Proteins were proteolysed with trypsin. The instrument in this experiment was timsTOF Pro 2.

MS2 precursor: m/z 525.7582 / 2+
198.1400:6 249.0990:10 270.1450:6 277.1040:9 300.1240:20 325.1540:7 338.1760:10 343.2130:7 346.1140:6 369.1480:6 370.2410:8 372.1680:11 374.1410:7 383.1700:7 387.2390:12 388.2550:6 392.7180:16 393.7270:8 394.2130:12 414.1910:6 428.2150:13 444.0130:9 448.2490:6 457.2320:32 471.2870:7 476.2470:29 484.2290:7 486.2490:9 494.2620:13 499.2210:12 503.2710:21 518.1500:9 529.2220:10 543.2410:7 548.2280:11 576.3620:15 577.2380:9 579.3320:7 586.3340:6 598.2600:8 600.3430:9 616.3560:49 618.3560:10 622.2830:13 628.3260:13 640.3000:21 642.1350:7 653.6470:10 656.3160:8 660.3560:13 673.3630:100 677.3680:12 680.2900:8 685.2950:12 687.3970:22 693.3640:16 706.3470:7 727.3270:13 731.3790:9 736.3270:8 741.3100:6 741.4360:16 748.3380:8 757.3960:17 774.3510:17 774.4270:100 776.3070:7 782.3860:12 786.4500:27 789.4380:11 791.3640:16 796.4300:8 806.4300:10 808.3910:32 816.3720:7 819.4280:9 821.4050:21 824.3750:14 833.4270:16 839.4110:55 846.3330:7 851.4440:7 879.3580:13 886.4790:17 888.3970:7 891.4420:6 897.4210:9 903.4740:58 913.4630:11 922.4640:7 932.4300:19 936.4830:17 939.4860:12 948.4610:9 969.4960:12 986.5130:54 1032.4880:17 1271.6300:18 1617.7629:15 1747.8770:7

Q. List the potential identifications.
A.
- M[+15.9949]ESALDQLK | confident, 99%

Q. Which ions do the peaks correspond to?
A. 370.2410 -> y3-H2O, 388.2550 -> y3, 486.2490 -> y4-NH3, 503.2710 -> y4, 548.2280 -> b5, 616.3560 -> y5, 687.3970 -> y6, 757.3960 -> y7-NH3, 774.4270 -> y7, 903.4740 -> y8

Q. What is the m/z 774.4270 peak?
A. Ion: y7. m/z: 774.4270. Corresponds to the last 7 residues (SALDQLK), charge 1+.

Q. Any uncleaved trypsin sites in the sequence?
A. Zero.